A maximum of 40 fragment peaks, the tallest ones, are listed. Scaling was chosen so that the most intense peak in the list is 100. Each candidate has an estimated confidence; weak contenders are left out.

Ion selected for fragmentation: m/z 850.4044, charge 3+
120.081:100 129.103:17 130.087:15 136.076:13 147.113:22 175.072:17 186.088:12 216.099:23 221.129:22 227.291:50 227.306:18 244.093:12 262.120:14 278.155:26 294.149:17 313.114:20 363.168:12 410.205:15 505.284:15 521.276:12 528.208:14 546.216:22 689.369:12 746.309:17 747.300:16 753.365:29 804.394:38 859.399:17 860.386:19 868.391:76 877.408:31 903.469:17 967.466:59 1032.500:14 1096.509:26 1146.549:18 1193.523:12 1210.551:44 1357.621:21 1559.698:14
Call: DSQNTFALLTTFNEVDMTNLM(+15.99)K (prob. 55%); alternatively DSQNTFALLTTFNEVDM(+15.99)TNLMK (prob. 40%)
The fragments leave the site open.
Measured neutral mass: 2548.191 Da
Assigned peaks, taking the likeliest candidate: 120.081 F immonium, 129.103 y(1)-H2O, 130.087 y(1)-NH3, 147.113 y(1), 175.072 a(2), 216.099 int. SQ, 244.093 int. NE, 262.120 int. FN, 294.149 y(2), 313.114 b(3)-H2O, 363.168 int. NTF, 521.276 y(4), 528.208 b(5)-H2O, 546.216 b(5), 689.369 y(6)-CH4SO, 746.309 b(7)-H2O, 747.300 b(7)-NH3, 753.365 y(6), 804.394 y(7)-CH4SO, 859.399 b(8)-H2O, 860.386 b(8)-NH3, 868.391 y(7), 877.408 b(8), 903.469 y(8)-CH4SO, 967.466 y(8), 1032.500 y(9)-CH4SO, 1096.509 y(9), 1146.549 y(10)-CH4SO, 1193.523 y(10)-NH3, 1210.551 y(10), 1357.621 y(11), 1559.698 y(13)

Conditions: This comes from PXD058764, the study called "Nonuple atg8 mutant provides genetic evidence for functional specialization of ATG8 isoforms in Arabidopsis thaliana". The analysed material came from Arabidopsis thaliana. The sample: strain: Col-0; material: seedlings, 7-day-old; extract: streptavidin pull-down of biotinylated proteins, on-bead trypsin digest. The proteins underwent trypsin digestion. Setup: Orbitrap Exploris 480, HCD.